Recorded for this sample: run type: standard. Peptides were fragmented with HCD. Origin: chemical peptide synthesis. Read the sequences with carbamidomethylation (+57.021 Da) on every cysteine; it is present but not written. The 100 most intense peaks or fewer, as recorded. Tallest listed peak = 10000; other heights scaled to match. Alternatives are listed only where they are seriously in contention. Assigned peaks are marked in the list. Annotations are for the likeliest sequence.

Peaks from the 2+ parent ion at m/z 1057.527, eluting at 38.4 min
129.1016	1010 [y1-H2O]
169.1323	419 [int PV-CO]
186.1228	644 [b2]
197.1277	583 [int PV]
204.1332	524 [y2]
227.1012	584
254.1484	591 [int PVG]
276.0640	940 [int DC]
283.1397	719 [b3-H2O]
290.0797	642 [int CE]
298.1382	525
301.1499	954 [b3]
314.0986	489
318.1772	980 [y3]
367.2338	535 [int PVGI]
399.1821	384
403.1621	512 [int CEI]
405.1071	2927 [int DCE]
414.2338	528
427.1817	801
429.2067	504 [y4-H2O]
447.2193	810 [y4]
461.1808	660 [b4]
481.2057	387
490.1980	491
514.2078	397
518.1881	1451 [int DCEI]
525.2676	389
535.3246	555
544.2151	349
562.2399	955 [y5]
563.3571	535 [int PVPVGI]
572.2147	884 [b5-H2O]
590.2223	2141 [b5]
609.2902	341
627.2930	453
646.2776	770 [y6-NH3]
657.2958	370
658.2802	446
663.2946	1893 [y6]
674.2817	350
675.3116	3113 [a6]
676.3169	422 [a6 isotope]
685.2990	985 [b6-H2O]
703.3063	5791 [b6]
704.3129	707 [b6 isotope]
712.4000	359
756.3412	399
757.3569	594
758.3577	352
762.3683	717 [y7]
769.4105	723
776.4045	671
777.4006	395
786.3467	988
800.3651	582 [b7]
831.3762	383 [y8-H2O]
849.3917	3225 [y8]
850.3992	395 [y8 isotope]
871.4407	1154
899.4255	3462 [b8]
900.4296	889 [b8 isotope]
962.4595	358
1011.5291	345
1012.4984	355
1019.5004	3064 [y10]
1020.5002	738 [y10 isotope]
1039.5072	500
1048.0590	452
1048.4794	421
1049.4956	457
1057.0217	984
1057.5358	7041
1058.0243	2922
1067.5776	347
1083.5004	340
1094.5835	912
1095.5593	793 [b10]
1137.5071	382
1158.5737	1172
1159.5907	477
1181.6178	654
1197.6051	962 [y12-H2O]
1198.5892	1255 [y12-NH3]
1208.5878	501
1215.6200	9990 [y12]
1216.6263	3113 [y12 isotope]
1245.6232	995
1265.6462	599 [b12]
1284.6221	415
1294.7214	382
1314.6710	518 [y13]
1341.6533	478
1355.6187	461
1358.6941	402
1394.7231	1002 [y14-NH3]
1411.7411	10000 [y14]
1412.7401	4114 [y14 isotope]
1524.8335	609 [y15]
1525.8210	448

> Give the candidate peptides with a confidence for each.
{"GKDCEIPVPVGISVTDENGK": 0.99}

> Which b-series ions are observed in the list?
b2, b3, b4, b5, b6, b7, b8, b10 and b12.

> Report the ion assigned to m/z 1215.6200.
The identity of the m/z 1215.6200 peak is y12: the last 12 residues (PVGISVTDENGK), charge 1+.